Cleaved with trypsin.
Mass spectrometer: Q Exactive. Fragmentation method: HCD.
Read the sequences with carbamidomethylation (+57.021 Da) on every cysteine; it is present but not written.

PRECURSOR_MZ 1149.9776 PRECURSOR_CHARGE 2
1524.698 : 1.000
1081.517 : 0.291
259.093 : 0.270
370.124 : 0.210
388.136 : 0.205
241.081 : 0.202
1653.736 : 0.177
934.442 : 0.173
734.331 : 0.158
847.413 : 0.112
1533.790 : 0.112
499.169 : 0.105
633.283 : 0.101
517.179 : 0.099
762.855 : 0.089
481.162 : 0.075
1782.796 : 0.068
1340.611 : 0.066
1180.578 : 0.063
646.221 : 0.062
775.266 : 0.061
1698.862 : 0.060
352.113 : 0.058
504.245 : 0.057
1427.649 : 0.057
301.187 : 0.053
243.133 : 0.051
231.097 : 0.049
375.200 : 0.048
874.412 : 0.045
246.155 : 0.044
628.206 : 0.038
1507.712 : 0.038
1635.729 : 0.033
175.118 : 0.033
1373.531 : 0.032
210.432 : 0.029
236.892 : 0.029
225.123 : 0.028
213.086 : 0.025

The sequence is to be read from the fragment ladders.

Precursor neutral mass is 2297.941 Da (m/z 1149.9776, charge state 2+).

Reading from the C-terminal end, the y series starts at water plus a proton (19.018):
y1 175.118: +156.100 = R
y2 246.155: +71.037 = A
y3 375.200: +129.045 = E
y4 504.245: +129.045 = E
y5 633.283: +129.038 = E
y6 734.331: +101.048 = T
y7 847.413: +113.082 = L/I
y8 934.442: +87.029 = S
y9 1081.517: +147.075 = F
y10 1180.578: +99.061 = V
y11 1340.611: +160.033 = C(+57.02)
y12 1427.649: +87.038 = S
y13 1524.698: +97.049 = P
y14 1653.736: +129.038 = E
y15 1782.796: +129.060 = E
From: last y ion; to: whole peptide (MH+); difference: 516.15 = a stretch of undetermined residues

b-ion series, N-terminus onward, starting at 1.007 (a proton):
b2 259.093: +258.086 = a mass that would fit E + E
b3 388.136: +129.043 = E
b4 517.179: +129.043 = E
b5 646.221: +129.042 = E
b6 775.266: +129.045 = E

That gives {258.086}EEEEPSCVFSLTEEEAR; these steps do not settle the rest. L is written for L/I.

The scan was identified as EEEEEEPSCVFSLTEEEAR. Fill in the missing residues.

Gap 258.086 -> EE (258.085)
Whole peptide: calculated 2297.948 Da, measured 2297.941.

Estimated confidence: confident, 99%
Explained peaks:
175.118	y(1) +R
246.155	y(2) +A
375.200	y(3) +E
504.245	y(4) +E
633.283	y(5) +E
734.331	y(6) +T
847.413	y(7) +L
934.442	y(8) +S
1081.517	y(9) +F
1180.578	y(10) +V
1340.611	y(11) +C
1427.649	y(12) +S
1524.698	y(13) +P
762.855	y(13)(2+)
1653.736	y(14) +E
1782.796	y(15) +E
259.093	b(2) +EE
388.136	b(3) +E
517.179	b(4) +E
646.221	b(5) +E
775.266	b(6) +E
1635.729	y(14)-H2O
241.081	b(2)-H2O
370.124	b(3)-H2O
499.169	b(4)-H2O
628.206	b(5)-H2O
231.097	a(2)